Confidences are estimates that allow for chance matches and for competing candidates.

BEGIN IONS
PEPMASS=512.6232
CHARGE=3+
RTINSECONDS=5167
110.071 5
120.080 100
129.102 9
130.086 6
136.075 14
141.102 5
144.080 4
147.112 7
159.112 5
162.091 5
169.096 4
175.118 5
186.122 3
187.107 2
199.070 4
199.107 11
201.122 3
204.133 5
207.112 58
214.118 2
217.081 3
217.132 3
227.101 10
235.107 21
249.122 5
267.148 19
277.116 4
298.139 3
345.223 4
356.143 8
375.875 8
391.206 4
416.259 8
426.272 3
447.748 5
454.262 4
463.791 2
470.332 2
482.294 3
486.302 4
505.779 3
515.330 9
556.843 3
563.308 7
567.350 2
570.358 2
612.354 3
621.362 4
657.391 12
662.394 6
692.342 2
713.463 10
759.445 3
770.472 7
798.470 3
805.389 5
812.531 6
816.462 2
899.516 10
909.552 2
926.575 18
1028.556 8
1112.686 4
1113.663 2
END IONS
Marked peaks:
120.08 → F immonium
129.10 → y1-18
130.09 → y1-17
147.11 → y1
267.15 → a2
463.79 → y8^2
470.33 → y4
556.84 → y10^2
612.35 → y11-18^2
621.36 → y11^2
713.46 → y6
805.39 → b7-18
812.53 → y7
909.55 → y8-17
926.58 → y8
Candidate peptides:
1. FFESVNVSRPLLK [confident]
Mods: none
Molecular formula: C72H114N18O19
Calculated mass: 1534.8508 Da
Error: -1.9 ppm
Intensity explained: 38%
Bond coverage: 7 of 12
From protein: CLIC2 (MEDL_67841, A0A8S3VMX2)
Protein's organism: Mytilus edulis
Observed mass: 1534.848 Da

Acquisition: The sample comes from Mytilus edulis. Sample details: material: digestive gland mitochondria; extract: phosphoprotein enrichment; treatment: hypoxia-reoxygenation (10 min anoxia, 15 min reoxygenation). Cleaved with trypsin. Instrument used: Q Exactive.